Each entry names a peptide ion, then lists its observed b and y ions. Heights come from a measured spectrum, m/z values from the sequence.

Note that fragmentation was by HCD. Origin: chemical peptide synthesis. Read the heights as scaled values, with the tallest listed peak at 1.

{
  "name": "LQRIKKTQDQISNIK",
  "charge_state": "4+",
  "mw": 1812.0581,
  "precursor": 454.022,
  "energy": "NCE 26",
  "mass_to_charge": [147.113, 199.629, 231.140, 242.150, 256.171, 260.197, 287.682, 320.219, 371.224, 374.240, 384.266, 398.251, 409.224, 413.910, 451.605, 461.272, 480.616, 498.819, 511.335, 518.630, 524.646, 556.325, 556.333, 567.332, 574.356, 587.825, 620.362, 639.430, 651.872, 676.904, 702.414, 720.420, 777.442, 817.441],
  "height": [0.14, 0.01, 0.02, 0.02, 0.01, 0.08, 0.05, 0.01, 0.33, 0.07, 0.01, 0.02, 0.01, 0.27, 0.10, 1.00, 0.02, 0.11, 0.01, 0.05, 0.06, 0.25, 0.25, 0.35, 0.48, 0.02, 0.66, 0.02, 0.02, 0.05, 0.07, 0.02, 0.12, 0.02],
  "assignment": ["y1", "b3²⁺", "y4²⁺", "b2", "b4²⁺", "y2", "y5²⁺", "b5²⁺", "b9³⁺", "y3", "b6²⁺", "b3", "y7²⁺", "b10³⁺", "b11³⁺", "y4", "b12³⁺", "b8²⁺", "b4", "b13³⁺", "y13³⁺", "b14³⁺", "b9²⁺", "y14³⁺", "y5", "y10²⁺", "b10²⁺", "b5", "y11²⁺", "b11²⁺", "y6", "b12²⁺", "b13²⁺", "y7"]
}

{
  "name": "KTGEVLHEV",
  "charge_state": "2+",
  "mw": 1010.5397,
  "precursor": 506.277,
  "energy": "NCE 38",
  "mass_to_charge": [118.086, 230.150, 247.129, 258.145, 383.216, 384.188, 416.214, 447.738, 497.272, 515.282, 596.340, 628.366, 725.383, 765.425, 782.404, 883.452, 894.468],
  "height": [0.08, 0.07, 0.05, 0.02, 0.15, 1.00, 0.06, 0.06, 0.28, 0.13, 0.08, 0.56, 0.02, 0.12, 0.17, 0.23, 0.01],
  "assignment": ["y1", "b2", "y2", "b5²⁺", "b7²⁺", "y3", "b4", "b8²⁺", "y4", "b5", "y5", "b6", "y6", "b7", "y7", "y8", "b8"]
}

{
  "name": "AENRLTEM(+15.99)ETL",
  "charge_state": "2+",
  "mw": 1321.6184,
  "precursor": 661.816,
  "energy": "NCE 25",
  "mass_to_charge": [132.102, 201.087, 233.150, 315.130, 362.192, 407.706, 471.231, 481.224, 509.228, 545.745, 561.777, 584.315, 596.269, 626.298, 638.270, 685.363, 739.318, 814.405, 852.402, 961.441, 1008.503, 1090.483, 1122.546, 1191.531],
  "height": [0.12, 0.10, 0.53, 0.01, 0.06, 0.02, 0.11, 0.31, 0.11, 0.59, 0.01, 0.24, 1.00, 0.01, 0.05, 0.34, 0.04, 0.44, 0.02, 0.35, 0.01, 0.56, 0.06, 0.11],
  "assignment": ["y1", "b2", "y2", "b3", "y3", "b7²⁺", "b4", "b8²⁺", "y4", "b9²⁺", "y9²⁺", "b5", "b10²⁺", "y10²⁺", "y5", "b6", "y6", "b7", "y7", "b8", "y8", "b9", "y9", "b10"]
}

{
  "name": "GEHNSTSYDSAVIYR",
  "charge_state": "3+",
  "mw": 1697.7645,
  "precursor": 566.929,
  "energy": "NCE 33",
  "mass_to_charge": [175.119, 187.071, 263.106, 275.671, 324.130, 338.182, 438.173, 451.266, 525.205, 539.707, 550.335, 621.372, 626.253, 708.404, 713.285, 823.431, 986.494, 991.375, 1149.444],
  "height": [0.76, 0.11, 0.03, 0.06, 0.10, 0.41, 0.10, 0.93, 0.10, 0.04, 1.00, 0.36, 0.09, 0.49, 0.13, 0.37, 0.06, 0.10, 0.07],
  "assignment": ["y1", "b2", "b5²⁺", "y4²⁺", "b3", "y2", "b4", "y3", "b5", "b10²⁺", "y4", "y5", "b6", "y6", "b7", "y7", "y8", "b9", "b11"]
}

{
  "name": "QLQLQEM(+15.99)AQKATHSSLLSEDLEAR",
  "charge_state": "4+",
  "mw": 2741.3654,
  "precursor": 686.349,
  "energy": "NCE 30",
  "mass_to_charge": [175.119, 242.150, 246.156, 370.208, 375.199, 488.283, 510.258, 603.310, 604.309, 668.334, 711.348, 729.365, 732.352, 754.034, 764.884, 791.729, 819.384, 834.415, 932.468, 1001.997, 1045.552, 1066.518, 1132.584, 1219.616],
  "height": [0.15, 0.22, 0.19, 0.04, 0.14, 0.29, 0.05, 0.38, 0.10, 0.18, 0.15, 0.09, 0.32, 0.14, 0.09, 0.26, 1.00, 0.12, 0.36, 0.07, 0.13, 0.09, 0.14, 0.10],
  "assignment": ["y1", "b2", "y2", "b3", "y3", "y4", "y14³⁺", "y5", "b16³⁺", "y18³⁺", "y19³⁺", "y13²⁺", "y6", "y20³⁺", "y14²⁺", "y21³⁺", "y7", "y22³⁺", "y8", "y18²⁺", "y9", "y19²⁺", "y10", "y11"]
}

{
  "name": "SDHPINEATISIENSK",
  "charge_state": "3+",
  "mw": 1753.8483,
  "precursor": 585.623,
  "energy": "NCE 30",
  "mass_to_charge": [147.113, 234.145, 332.656, 340.125, 348.188, 397.177, 432.696, 477.230, 483.220, 550.262, 590.314, 664.305, 677.346, 790.430, 793.348, 864.385, 891.478, 965.432],
  "height": [0.13, 0.05, 0.02, 0.14, 0.13, 0.08, 0.03, 0.18, 0.07, 0.09, 0.25, 0.12, 1.00, 0.21, 0.34, 0.27, 0.24, 0.16],
  "assignment": ["y1", "y2", "b6²⁺", "b3", "y3", "b7²⁺", "b8²⁺", "y4", "b9²⁺", "b5", "y5", "b6", "y6", "y7", "b7", "b8", "y8", "b9"]
}

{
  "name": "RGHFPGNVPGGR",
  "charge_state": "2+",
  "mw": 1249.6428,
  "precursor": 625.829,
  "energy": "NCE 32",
  "mass_to_charge": [175.119, 351.189, 383.691, 386.215, 433.225, 485.283, 498.257, 519.267, 547.778, 656.347, 753.400, 766.374, 865.443, 900.469, 1037.528, 1076.538, 1094.549],
  "height": [0.53, 0.18, 0.21, 0.52, 0.20, 0.07, 0.24, 0.16, 0.07, 0.08, 1.00, 0.20, 0.60, 0.32, 0.25, 0.15, 0.53],
  "assignment": ["y1", "b3", "b7²⁺", "y4", "b8²⁺", "y5", "b4", "y10²⁺", "y11²⁺", "y7", "y8", "b7", "b8", "y9", "y10", "b11", "y11"]
}

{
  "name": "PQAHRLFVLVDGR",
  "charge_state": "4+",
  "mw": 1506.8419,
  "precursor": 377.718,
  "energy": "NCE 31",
  "mass_to_charge": [174.087, 175.119, 223.622, 226.119, 232.140, 284.161, 295.662, 297.156, 347.167, 352.204, 403.232, 425.738, 426.244, 434.215, 446.236, 475.272, 531.814, 559.320, 590.316, 606.354, 703.400, 850.468, 949.537],
  "height": [0.01, 0.17, 0.02, 0.16, 0.89, 0.02, 0.16, 0.03, 1.00, 0.27, 0.03, 0.88, 0.49, 0.01, 0.39, 0.52, 0.05, 0.07, 0.04, 0.01, 0.04, 0.15, 0.11],
  "assignment": ["y3²⁺", "y1", "y4²⁺", "b2", "y2", "b7³⁺", "b5²⁺", "b3", "y3", "b6²⁺", "y7²⁺", "b7²⁺", "b11³⁺", "b4", "y4", "b8²⁺", "b9²⁺", "y5", "b5", "y10²⁺", "b6", "b7", "b8"]
}

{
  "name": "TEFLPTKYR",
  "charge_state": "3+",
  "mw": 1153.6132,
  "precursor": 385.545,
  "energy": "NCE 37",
  "mass_to_charge": [175.119, 231.098, 233.642, 284.166, 332.692, 338.182, 378.166, 389.235, 466.277, 567.325, 664.378, 777.462, 924.530],
  "height": [0.30, 0.10, 0.01, 0.02, 0.36, 0.20, 0.03, 0.02, 0.29, 0.55, 1.00, 0.07, 0.01],
  "assignment": ["y1", "b2", "y3²⁺", "y4²⁺", "y5²⁺", "y2", "b3", "y6²⁺", "y3", "y4", "y5", "y6", "y7"]
}

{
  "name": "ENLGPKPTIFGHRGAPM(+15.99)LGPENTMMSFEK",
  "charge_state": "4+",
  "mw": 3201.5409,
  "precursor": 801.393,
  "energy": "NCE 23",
  "mass_to_charge": [147.113, 244.093, 276.155, 357.177, 423.224, 510.256, 607.265, 607.314, 635.776, 641.296, 645.009, 664.016, 739.381, 772.337, 777.395, 788.423, 811.078, 837.446, 873.384, 898.438, 910.467, 927.449, 949.464, 967.009, 987.427, 995.520, 1019.486, 1053.482, 1108.568, 1127.016, 1213.523, 1270.544],
  "height": [0.24, 0.17, 0.10, 0.11, 0.08, 0.22, 0.79, 1.00, 0.25, 0.33, 0.34, 0.90, 0.28, 0.24, 0.12, 0.62, 0.27, 0.09, 0.18, 0.14, 0.71, 0.09, 0.13, 0.49, 0.23, 0.93, 0.13, 0.13, 0.24, 0.10, 0.70, 0.20],
  "assignment": ["y1", "b2", "y2", "b3", "y3", "y4", "y10²⁺", "b17³⁺", "y11²⁺", "y5", "b18³⁺", "b19³⁺", "b21³⁺", "y6", "b22³⁺", "b15²⁺", "b23³⁺", "b8", "y7", "b25³⁺", "b17²⁺", "b26³⁺", "y26³⁺", "b18²⁺", "y8", "b19²⁺", "b28³⁺", "y19²⁺", "b21²⁺", "y20²⁺", "y10", "y11"]
}

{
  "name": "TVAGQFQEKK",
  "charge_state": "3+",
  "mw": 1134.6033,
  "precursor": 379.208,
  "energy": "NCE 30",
  "mass_to_charge": [147.113, 201.123, 275.208, 340.192, 404.250, 432.732, 468.251, 517.785, 532.309, 679.377, 807.436, 864.457, 935.495],
  "height": [0.39, 0.46, 0.42, 0.07, 0.11, 0.65, 0.99, 0.04, 0.22, 1.00, 0.15, 0.34, 0.09],
  "assignment": ["y1", "b2", "y2", "y5²⁺", "y3", "y7²⁺", "y8²⁺", "y9²⁺", "y4", "y5", "y6", "y7", "y8"]
}